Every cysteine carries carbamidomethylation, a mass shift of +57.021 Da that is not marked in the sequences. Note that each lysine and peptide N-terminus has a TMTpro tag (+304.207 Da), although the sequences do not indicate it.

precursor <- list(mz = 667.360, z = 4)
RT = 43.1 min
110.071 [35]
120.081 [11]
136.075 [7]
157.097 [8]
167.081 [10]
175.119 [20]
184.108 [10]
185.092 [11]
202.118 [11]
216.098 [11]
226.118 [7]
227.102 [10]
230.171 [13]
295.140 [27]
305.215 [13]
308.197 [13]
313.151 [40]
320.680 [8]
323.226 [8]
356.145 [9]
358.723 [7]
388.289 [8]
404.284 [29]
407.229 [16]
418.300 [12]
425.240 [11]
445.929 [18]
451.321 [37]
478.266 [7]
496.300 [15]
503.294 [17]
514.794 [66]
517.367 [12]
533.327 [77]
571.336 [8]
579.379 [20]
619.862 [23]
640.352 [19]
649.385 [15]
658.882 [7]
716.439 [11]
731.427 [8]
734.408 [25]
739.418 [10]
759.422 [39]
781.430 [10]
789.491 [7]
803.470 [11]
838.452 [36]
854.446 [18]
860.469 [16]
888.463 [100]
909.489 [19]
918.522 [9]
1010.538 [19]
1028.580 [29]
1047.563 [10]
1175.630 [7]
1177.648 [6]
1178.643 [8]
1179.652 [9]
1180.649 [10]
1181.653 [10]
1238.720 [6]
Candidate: VEPEEPSQMPPLPQSHQK
Reliability: 99%
Modifications: only the fixed ones
Formula: C105[13C]14H190N26[15N]4O36S
Monoisotopic mass: 2665.4031 Da
Explained intensity: 61%
Protein's organism: Homo sapiens
Observed mass: 2665.411 Da
Ion assignments: [(888.463, "b5"), (533.327, "b2"), (514.794, "y6 2+"), (313.151, "PSQ internal"), (759.422, "b4"), (451.321, "y1"), (110.071, "immonium H"), (404.284, "b1"), (1028.580, "y6"), (295.140, "PSQ-H2O internal"), (619.862, "y8 2+"), (579.379, "y2"), (445.929, "y9 3+"), (860.469, "a5"), (308.197, "PPL internal"), (305.215, "cleaved tag"), (216.098, "SQ internal"), (716.439, "y3"), (803.470, "y4"), (185.092, "PS internal"), (167.081, "PS-H2O internal"), (227.102, "EP internal"), (356.145, "EPE internal"), (571.336, "y7 2+"), (157.097, "PS-CO internal"), (731.427, "a4"), (358.723, "y3 2+"), (226.118, "PQ internal"), (1238.720, "y8")]

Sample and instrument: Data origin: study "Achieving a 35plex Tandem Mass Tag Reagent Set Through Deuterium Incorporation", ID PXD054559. The biological source of the sample is Homo sapiens. Experimental condition: material: cells. Proteins were subjected to digestion with trypsin. Ions fragmented via HCD.